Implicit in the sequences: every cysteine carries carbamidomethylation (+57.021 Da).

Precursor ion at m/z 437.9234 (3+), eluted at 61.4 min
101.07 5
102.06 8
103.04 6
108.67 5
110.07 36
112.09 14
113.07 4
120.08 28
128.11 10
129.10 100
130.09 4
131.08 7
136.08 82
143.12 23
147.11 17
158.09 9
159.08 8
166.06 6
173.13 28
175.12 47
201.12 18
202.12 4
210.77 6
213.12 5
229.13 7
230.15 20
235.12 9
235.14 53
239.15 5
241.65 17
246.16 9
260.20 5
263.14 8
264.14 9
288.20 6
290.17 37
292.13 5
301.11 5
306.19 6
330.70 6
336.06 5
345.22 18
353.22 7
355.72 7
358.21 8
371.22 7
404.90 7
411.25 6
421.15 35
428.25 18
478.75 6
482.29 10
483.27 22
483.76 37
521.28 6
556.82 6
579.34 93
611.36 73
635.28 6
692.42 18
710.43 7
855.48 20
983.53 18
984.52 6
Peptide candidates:
1) VTKQYLPHVAR - near certain, 99%
Modifications: none; Molecular formula: C60H98N18O15; Bond coverage: 10 of 10; Source protein: Surfeit locus protein 4 (SURF4, O15260); Protein positions: 20-30; Species: Homo sapiens
Explained peaks:
  579.34 y5+
  136.08 Imm-Y
  175.12 y1+
  483.76 y8-NH3++
  290.17 y5++
  110.07 Imm-H
  173.13 a2+
  855.48 y7+
  230.15 internal-TK
  428.25 y7++
  983.53 y8+
  201.12 b2+
  692.42 y6+
  345.22 y3+
  241.65 y4++
  112.09 Imm-R-NH3
  482.29 y4+
  235.12 internal-PH
  264.14 internal-QY-CO
  246.16 y2+
  158.09 y1-NH3+
  358.21 b6-H2O++
  404.90 y10+++
  371.22 y9+++
  229.13 y2-NH3+
  292.13 internal-QY
  101.07 Imm-Q

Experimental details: Material from Homo sapiens was analysed. Experimental condition: method: Q Exactive, LC-MS/MS. Protease used: trypsin. The spectra were recorded with HCD fragmentation.